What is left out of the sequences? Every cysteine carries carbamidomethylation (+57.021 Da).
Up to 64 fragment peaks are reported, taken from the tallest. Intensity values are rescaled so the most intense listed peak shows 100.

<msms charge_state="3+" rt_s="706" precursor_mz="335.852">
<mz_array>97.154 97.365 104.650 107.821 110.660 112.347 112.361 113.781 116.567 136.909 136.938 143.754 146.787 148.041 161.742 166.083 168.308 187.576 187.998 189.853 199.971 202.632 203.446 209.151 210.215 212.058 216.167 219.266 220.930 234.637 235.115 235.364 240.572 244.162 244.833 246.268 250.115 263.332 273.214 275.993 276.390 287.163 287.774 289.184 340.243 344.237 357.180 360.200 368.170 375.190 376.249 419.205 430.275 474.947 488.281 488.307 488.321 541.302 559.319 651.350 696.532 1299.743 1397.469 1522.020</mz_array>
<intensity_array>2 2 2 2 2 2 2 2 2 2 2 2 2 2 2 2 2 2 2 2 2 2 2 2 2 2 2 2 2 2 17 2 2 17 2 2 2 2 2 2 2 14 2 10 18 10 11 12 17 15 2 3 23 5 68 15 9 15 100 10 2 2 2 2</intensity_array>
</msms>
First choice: M[Oxidation]VLSELAAR (leaning, 75%)
Labelled peaks:
b3	360.200
y4	430.275
y5-H2O	541.302
y5	559.319

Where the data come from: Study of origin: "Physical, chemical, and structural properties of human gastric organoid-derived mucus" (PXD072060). The study's record names Homo sapiens and Sus scrofa domesticus. Proteins were digested with trypsin. Acquisition instrument: Bruker Daltonics timsTOF series.